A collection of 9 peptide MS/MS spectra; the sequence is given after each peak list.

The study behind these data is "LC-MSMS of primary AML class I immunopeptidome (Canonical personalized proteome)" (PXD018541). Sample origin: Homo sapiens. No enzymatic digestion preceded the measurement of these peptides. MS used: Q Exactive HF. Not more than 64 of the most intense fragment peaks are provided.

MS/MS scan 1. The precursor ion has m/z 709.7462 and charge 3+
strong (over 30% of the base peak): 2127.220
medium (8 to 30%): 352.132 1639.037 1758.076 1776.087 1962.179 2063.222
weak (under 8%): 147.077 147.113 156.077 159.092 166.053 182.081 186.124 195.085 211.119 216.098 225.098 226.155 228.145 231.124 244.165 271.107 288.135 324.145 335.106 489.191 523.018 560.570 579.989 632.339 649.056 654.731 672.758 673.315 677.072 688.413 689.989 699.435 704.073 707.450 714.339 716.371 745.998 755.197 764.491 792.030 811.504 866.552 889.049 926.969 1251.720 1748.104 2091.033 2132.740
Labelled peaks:
m/z 166.053: y1 +M(ox)
m/z 352.132: y2 +W
m/z 489.191: y3 +H
m/z 714.339: y5 +PK
m/z 228.145: b2 +AR
m/z 707.450: b13(2+)
m/z 1639.037: b15 +PK
m/z 1776.087: b16 +H
m/z 1962.179: b17 +W
m/z 288.135: y2-CH4SO
m/z 211.119: b2-NH3
m/z 811.504: b15-NH3(2+)
m/z 1758.076: b16-H2O
m/z 1748.104: a16
m/z 688.413: precursor-CH4SO(3+)
m/z 704.073: precursor-NH3(3+)
m/z 2127.220: precursor
m/z 159.092: imm. W
Top candidate: ARGPKKHLKRVAAPKHWM(ox)
ID confidence: highly likely, 90%
Explained intensity: 73% | Backbone bonds with an ion: 5 of 17

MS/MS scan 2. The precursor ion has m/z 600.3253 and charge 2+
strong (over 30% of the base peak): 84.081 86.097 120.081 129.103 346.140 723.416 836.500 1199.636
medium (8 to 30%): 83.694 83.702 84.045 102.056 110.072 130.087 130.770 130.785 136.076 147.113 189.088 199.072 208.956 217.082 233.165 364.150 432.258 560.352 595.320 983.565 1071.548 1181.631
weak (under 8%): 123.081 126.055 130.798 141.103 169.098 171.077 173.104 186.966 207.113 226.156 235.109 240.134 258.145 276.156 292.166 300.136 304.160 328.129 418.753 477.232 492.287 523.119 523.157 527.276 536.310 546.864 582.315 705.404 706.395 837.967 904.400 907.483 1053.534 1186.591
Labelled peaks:
m/z 147.113: y1 +K
m/z 276.156: y2 +E
m/z 432.258: y3 +R
m/z 560.352: y4 +K
m/z 723.416: y5 +Y
m/z 836.500: y6 +L
m/z 418.753: y6(2+)
m/z 983.565: y7 +F
m/z 492.287: y7(2+)
m/z 217.082: b2 +ES
m/z 364.150: b3 +F
m/z 477.232: b4 +L
m/z 1053.534: b8
m/z 527.276: b8(2+)
m/z 129.103: y1-H2O
m/z 130.087: y1-NH3
m/z 258.145: y2-H2O
m/z 705.404: y5-H2O
m/z 706.395: y5-NH3
m/z 199.072: b2-H2O
m/z 346.140: b3-H2O
m/z 102.056: a1
m/z 189.088: a2
m/z 1199.636: precursor
m/z 207.113: int(SF-CO)
m/z 235.109: int(SF)
m/z 292.166: int(YK)
m/z 84.045: imm. E-H2O
m/z 84.081: imm. K-NH3
m/z 86.097: imm. L/I
m/z 120.081: imm. F
m/z 136.076: imm. Y
Top candidate: ESFLYKREK
ID confidence: highly likely, 95%
Explained intensity: 76% | Backbone bonds with an ion: 7 of 8

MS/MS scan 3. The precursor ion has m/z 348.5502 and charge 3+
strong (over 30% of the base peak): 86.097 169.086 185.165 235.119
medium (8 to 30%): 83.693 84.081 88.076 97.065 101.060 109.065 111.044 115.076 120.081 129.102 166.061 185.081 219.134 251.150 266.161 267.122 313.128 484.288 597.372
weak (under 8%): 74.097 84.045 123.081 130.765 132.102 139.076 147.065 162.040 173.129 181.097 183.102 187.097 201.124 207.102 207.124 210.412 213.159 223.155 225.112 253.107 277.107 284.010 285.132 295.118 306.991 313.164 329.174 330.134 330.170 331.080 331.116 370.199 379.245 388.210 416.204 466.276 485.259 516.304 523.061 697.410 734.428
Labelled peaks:
m/z 132.102: y1 +L
m/z 219.134: y2 +S
m/z 484.288: y4 +HK
m/z 597.372: y5 +I
m/z 734.428: y6 +H
m/z 213.159: b2 +VI
m/z 697.410: b6
m/z 201.124: y2-H2O
m/z 466.276: y4-H2O
m/z 185.165: a2
m/z 379.245: int(IHK)
m/z 388.210: int(HIH)
m/z 485.259: int(PHIH)
m/z 516.304: int(HIHK)
m/z 84.081: imm. K-NH3
m/z 86.097: imm. L/I
Top candidate: VIPHIHKSL
ID confidence: almost certain, 99%
Explained intensity: 37% | Backbone bonds with an ion: 7 of 8

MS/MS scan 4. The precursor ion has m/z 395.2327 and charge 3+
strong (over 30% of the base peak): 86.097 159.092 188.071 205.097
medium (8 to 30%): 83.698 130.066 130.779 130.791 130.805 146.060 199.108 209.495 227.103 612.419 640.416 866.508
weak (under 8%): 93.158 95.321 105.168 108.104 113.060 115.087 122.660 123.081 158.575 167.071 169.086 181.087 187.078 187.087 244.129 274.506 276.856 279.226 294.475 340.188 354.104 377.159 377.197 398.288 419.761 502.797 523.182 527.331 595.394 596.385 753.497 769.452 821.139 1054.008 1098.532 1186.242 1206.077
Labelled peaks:
m/z 205.097: y1 +W
m/z 398.288: b3 +RIK
m/z 527.331: b4 +E
m/z 640.416: b5 +L
m/z 866.508: b7 +PE
m/z 187.087: y1-H2O
m/z 612.419: a5
m/z 340.188: int(ELP)
m/z 86.097: imm. L/I
m/z 159.092: imm. W
Top candidate: RIKELPELW
ID confidence: almost certain, 99%
Explained intensity: 31% | Backbone bonds with an ion: 5 of 8

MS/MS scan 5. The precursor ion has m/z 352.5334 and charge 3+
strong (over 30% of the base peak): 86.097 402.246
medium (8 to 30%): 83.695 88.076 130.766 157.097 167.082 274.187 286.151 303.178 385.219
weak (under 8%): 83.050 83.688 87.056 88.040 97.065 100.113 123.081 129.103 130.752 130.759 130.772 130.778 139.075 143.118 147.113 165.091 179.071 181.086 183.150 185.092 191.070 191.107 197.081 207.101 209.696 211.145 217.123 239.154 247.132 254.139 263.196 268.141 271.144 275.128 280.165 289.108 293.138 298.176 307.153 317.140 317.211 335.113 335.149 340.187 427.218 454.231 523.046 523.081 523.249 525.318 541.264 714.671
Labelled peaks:
m/z 274.187: y2 +RV
m/z 402.246: y3 +Q
m/z 185.092: b2 +SP
m/z 298.176: b3 +I
m/z 427.218: b4 +E
m/z 541.264: b5 +N
m/z 385.219: y3-NH3
m/z 167.082: b2-H2O
m/z 280.165: b3-H2O
m/z 523.249: b5-H2O
m/z 157.097: a2
m/z 183.150: int(PI-CO)
m/z 211.145: int(PI)
m/z 340.187: int(PIE)
m/z 454.231: int(PIEN)
m/z 86.097: imm. L/I
m/z 87.056: imm. N
Top candidate: SPIENIQRV
ID confidence: almost certain, 99%
Explained intensity: 51% | Backbone bonds with an ion: 6 of 8

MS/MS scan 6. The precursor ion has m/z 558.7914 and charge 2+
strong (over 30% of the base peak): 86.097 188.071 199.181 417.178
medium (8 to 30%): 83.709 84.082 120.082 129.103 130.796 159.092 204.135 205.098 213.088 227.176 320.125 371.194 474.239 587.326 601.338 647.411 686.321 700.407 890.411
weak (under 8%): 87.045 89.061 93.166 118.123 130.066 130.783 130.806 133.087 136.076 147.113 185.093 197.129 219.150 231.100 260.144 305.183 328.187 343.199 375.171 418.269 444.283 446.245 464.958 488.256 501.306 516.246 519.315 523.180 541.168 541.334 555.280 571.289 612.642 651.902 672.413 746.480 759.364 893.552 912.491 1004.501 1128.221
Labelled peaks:
m/z 205.098: y1 +W
m/z 320.125: y2 +D
m/z 417.178: y3 +P
m/z 516.246: y4 +V
m/z 759.364: y6 +KD
m/z 890.411: y7 +M
m/z 227.176: b2 +II
m/z 601.338: b5 +MKD
m/z 700.407: b6 +V
m/z 912.491: b8 +PD
m/z 199.181: a2
m/z 672.413: a6
m/z 185.093: int(PD-CO)
m/z 197.129: int(VP)
m/z 213.088: int(PD)
m/z 260.144: int(MK)
m/z 343.199: int(KDV)
m/z 375.171: int(MKD)
m/z 474.239: int(MKDV)
m/z 488.256: int(IMKD)
m/z 84.082: imm. K-NH3
m/z 86.097: imm. L/I
m/z 159.092: imm. W
Top candidate: IIMKDVPDW
ID confidence: almost certain, 99%
Explained intensity: 59% | Backbone bonds with an ion: 6 of 8

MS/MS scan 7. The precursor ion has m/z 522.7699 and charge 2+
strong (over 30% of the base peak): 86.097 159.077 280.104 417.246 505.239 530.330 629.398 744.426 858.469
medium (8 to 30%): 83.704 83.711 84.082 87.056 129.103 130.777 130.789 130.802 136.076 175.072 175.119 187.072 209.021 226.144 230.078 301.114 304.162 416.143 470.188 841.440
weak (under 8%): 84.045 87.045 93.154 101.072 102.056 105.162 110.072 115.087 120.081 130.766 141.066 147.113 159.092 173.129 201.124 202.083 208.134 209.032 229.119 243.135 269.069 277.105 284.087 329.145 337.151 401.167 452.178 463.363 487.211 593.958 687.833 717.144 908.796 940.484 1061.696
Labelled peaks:
m/z 175.119: y1 +R
m/z 304.162: y2 +E
m/z 417.246: y3 +L
m/z 530.330: y4 +I
m/z 629.398: y5 +V
m/z 744.426: y6 +D
m/z 858.469: y7 +N
m/z 187.072: b2 +DA
m/z 301.114: b3 +N
m/z 416.143: b4 +D
m/z 841.440: y7-NH3
m/z 284.087: b3-NH3
m/z 159.077: a2
m/z 202.083: int(ND-CO)
m/z 230.078: int(ND)
m/z 243.135: int(LE)
m/z 329.145: int(NDV)
m/z 84.045: imm. E-H2O
m/z 86.097: imm. L/I
m/z 87.056: imm. N
m/z 102.056: imm. E
Top candidate: DANDVILER
ID confidence: almost certain, 99%
Explained intensity: 58% | Backbone bonds with an ion: 7 of 8

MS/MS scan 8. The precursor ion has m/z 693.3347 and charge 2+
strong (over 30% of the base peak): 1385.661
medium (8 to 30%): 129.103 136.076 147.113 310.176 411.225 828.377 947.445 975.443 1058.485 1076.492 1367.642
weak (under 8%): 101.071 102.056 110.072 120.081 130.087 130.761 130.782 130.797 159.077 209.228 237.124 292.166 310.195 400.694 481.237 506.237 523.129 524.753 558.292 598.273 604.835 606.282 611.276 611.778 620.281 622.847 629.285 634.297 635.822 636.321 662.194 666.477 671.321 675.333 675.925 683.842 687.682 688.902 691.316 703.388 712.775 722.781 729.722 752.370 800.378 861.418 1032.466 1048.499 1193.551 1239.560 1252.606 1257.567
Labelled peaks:
m/z 147.113: y1 +K
m/z 310.176: y2 +Y
m/z 411.225: y3 +T
m/z 558.292: y4 +F
m/z 752.370: y6 +GH
m/z 635.822: y10(2+)
m/z 506.237: b4
m/z 634.297: b5 +Q
m/z 691.316: b6 +G
m/z 828.377: b7 +H
m/z 975.443: b8 +F
m/z 1076.492: b9 +T
m/z 1239.560: b10 +Y
m/z 620.281: b10(2+)
m/z 129.103: y1-H2O
m/z 130.087: y1-NH3
m/z 292.166: y2-H2O
m/z 1058.485: b9-H2O
m/z 611.276: b10-H2O(2+)
m/z 159.077: a2
m/z 800.378: a7
m/z 947.445: a8
m/z 1048.499: a9
m/z 1385.661: precursor
m/z 101.071: imm. Q
m/z 110.072: imm. H
m/z 120.081: imm. F
m/z 136.076: imm. Y
Top candidate: DAYRQGHFTYK
ID confidence: almost certain, 99%
Explained intensity: 80% | Backbone bonds with an ion: 8 of 10

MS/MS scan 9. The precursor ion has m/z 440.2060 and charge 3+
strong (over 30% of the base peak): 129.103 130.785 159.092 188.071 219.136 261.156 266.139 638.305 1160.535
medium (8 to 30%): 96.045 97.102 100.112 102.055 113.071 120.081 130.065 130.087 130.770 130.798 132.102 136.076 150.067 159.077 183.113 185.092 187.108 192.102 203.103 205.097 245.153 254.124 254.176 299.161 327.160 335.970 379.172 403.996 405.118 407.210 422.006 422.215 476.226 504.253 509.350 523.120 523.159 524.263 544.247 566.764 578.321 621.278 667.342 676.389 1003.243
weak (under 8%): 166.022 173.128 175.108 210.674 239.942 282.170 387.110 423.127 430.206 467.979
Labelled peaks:
m/z 205.097: y1 +W
m/z 524.263: y3 +RY
m/z 638.305: y4 +N
m/z 1160.535: y8
m/z 159.077: b2 +GT
m/z 430.206: b4 +DR
m/z 544.247: b5 +N
m/z 476.226: b8(2+) +HNR
m/z 254.124: y3-NH3(2+)
m/z 621.278: y4-NH3
m/z 136.076: imm. Y
m/z 159.092: imm. W
Top candidate: GTDRNHNRYW
ID confidence: almost certain, 99%
Explained intensity: 32% | Backbone bonds with an ion: 7 of 9